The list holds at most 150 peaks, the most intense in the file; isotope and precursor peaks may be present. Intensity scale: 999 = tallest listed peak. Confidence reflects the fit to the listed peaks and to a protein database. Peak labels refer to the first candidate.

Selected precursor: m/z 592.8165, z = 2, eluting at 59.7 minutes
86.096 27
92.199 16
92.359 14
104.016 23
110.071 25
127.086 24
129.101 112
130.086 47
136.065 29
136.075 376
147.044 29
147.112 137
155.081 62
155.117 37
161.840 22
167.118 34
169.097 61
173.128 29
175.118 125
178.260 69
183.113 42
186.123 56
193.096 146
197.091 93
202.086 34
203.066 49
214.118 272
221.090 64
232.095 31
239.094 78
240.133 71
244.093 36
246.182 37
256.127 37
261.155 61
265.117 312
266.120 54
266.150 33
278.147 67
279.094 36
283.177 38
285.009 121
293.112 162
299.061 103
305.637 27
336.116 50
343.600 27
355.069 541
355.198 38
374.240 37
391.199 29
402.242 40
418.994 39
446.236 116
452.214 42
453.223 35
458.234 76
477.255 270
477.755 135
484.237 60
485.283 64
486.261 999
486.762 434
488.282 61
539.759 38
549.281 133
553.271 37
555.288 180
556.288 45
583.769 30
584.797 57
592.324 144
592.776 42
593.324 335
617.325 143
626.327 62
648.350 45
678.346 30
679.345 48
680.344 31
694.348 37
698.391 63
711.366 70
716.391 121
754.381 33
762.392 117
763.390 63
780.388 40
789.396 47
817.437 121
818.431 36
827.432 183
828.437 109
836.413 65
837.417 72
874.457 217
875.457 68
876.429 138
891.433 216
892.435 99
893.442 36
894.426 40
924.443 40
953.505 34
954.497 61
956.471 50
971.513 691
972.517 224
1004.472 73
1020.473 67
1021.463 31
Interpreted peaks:
- y1 +K, 147.112
- y2 +N, 261.155
- y3 +L, 374.240
- y4 +N, 488.282
- y5 +E, 617.325
- y6 +V, 716.391
- y7 +T, 817.437
- y8 +G, 874.457
- y9 +P, 971.513
- y9^2+, 486.261
- b2 +VN, 214.118
- y1-H2O, 129.101
- y1-NH3, 130.086
- y9-H2O, 953.505
- y9-H2O^2+, 477.255
- b2-NH3, 197.091
- b5-NH3, 452.214
- b7-H2O, 679.345
- a2, 186.123
- a3, 283.177
- int(PGT), 256.127
- int(PGTV), 355.198
- int(PGTVE), 484.237
- immonium L/I, 86.096
- y9-H2O^2+ isotope, 477.755
- y9^2+ isotope, 486.762
- b7-H2O isotope, 680.344
- y8 isotope, 875.457
- y9 isotope, 972.517
Top candidate: VNPGTVENLNK
Probability: 0.99
Other contenders: none close
Elemental formula: C50H85N15O18
Matched intensity: 42%
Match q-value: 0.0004
Residues whose order the peaks leave open: V1-N2

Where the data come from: Conditions of this sample: organism: Saccharomyces cerevisiae. Enzymatic digestion was performed using trypsin. Precursors were fragmented using HCD.